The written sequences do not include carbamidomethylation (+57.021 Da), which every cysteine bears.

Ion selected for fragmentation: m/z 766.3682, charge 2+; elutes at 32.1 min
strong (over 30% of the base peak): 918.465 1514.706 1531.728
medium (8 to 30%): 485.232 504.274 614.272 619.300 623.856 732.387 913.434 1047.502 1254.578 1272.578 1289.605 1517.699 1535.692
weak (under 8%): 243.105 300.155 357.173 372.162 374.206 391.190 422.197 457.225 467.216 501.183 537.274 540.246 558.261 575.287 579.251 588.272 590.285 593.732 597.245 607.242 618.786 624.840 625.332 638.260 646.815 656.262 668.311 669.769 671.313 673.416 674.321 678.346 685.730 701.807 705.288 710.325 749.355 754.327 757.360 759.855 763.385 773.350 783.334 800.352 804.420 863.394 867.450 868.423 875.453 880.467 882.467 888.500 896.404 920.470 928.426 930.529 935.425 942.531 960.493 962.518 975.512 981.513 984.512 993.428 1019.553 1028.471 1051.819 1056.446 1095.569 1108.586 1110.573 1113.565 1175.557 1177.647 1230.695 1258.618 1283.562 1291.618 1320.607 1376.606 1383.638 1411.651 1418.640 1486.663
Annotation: 391.190 = y3 +TDR, 504.274 = y4 +L, 619.300 = y5 +D, 732.387 = y6 +L, 918.465 = y7 +W, 1047.502 = y8 +E, 1175.557 = y9 +Q, 1289.605 = y10 +N, 1418.640 = y11 +E, 357.173 = b3 +LEN, 485.232 = b4 +Q, 614.272 = b5 +E, 800.352 = b6 +W, 913.434 = b7 +L, 1028.471 = b8 +D, 1272.578 = y10-NH3, 467.216 = b4-H2O, 597.245 = b5-NH3, 783.334 = b6-NH3, 896.404 = b7-NH3, 757.360 = prec-H2O++, 1531.728 = prec
Peptide candidates:
1. LENQEWLDLTDR 99%
Theoretical neutral mass: 1530.7314 Da
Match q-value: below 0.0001
Source protein: Major facilitator superfamily (MFS) profile domain-containing protein (PDIGIT_LOCUS8325, A0A9W4UI05)
Residues: 508-519
Order not fixed by the main ion series: T10-R12

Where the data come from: Sample organism: Periconia digitata. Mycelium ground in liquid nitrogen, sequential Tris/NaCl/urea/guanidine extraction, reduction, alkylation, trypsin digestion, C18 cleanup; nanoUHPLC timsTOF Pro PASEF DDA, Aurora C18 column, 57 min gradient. The enzyme used for digestion was trypsin. Measurements were performed with timsTOF Pro as the instrument.